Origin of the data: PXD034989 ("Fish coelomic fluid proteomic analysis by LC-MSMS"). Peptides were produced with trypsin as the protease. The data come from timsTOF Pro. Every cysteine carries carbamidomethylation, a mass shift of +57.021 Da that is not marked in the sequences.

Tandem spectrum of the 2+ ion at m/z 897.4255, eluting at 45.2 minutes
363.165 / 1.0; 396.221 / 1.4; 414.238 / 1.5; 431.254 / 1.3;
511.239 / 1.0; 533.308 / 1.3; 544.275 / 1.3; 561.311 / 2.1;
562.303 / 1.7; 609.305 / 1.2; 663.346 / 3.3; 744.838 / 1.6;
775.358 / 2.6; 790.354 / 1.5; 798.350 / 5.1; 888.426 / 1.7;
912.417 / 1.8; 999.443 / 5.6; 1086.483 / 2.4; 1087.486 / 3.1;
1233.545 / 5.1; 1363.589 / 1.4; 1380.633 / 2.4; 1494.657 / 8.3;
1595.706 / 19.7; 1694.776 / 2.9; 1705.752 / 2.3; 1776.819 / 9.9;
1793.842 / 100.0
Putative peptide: VVTNFFSSHDNDGNLK [confident, 99%]
Chemical formula: C78H116N22O27
Precursor error: -0.9 ppm
Explained intensity: 88%
Bonds covered: 10 of 15
Precursor neutral mass: 1792.836 Da
Ion assignments: [(363.165, "int. TNF"), (396.221, "b4-H2O"), (414.238, "b4"), (431.254, "y4"), (533.308, "a5"), (544.275, "b5-NH3"), (561.311, "b5"), (775.358, "y7"), (798.350, "y14^2"), (888.426, "precursor-H2O^2"), (912.417, "y8"), (999.443, "y9"), (1086.483, "y10"), (1087.486, "y10 13C"), (1233.545, "y11"), (1363.589, "b12"), (1380.633, "y12"), (1494.657, "y13"), (1595.706, "y14"), (1694.776, "y15"), (1793.842, "precursor")]